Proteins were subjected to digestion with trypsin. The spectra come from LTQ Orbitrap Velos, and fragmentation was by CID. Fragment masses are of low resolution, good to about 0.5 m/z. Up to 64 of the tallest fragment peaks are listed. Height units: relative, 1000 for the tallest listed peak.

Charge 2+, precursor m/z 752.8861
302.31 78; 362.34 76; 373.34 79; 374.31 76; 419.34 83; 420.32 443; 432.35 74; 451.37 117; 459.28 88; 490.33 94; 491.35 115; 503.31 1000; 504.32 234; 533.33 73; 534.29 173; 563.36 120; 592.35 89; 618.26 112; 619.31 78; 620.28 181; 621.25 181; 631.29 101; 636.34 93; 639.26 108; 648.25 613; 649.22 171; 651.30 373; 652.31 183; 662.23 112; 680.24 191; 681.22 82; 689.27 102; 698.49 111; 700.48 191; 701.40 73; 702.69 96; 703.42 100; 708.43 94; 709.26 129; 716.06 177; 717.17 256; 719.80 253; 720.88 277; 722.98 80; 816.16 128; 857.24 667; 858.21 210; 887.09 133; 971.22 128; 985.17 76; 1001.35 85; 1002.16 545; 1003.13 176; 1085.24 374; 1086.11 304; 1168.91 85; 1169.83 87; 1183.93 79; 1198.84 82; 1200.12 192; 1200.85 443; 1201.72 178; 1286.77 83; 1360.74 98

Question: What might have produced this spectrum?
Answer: [iTRAQ8plex]-DNNPAADTNLR
Probability correct: 0.99

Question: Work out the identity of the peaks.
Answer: 420.32 is b1 | 503.31 is y4 | 504.32 is y4 M+1 | 534.29 is b2 | 618.26 is y5 | 620.28 is a3 | 631.29 is b3-NH3 | 648.25 is b3 | 649.22 is b3 M+1 | 689.27 is y6 | 717.17 is a4 | 816.16 is b5 | 857.24 is y8 | 858.21 is y8 M+1 | 971.22 is y9 | 985.17 is b7-NH3 | 1002.16 is b7 | 1003.13 is b7 M+1 | 1085.24 is y10 | 1086.11 is y10 M+1

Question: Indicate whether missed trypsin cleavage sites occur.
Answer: No, none.

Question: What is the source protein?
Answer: HEAT repeat containing 5A (Heatr5a, A0ABK0LG41, Rattus norvegicus), residues 1125 to 1135 (shared; other genes: 1).

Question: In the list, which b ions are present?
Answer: b1, b2, b3, b5 and b7.

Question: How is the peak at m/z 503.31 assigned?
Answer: The annotation at m/z 503.31 is y4, which stands for the last 4 residues (TNLR), charge 1+.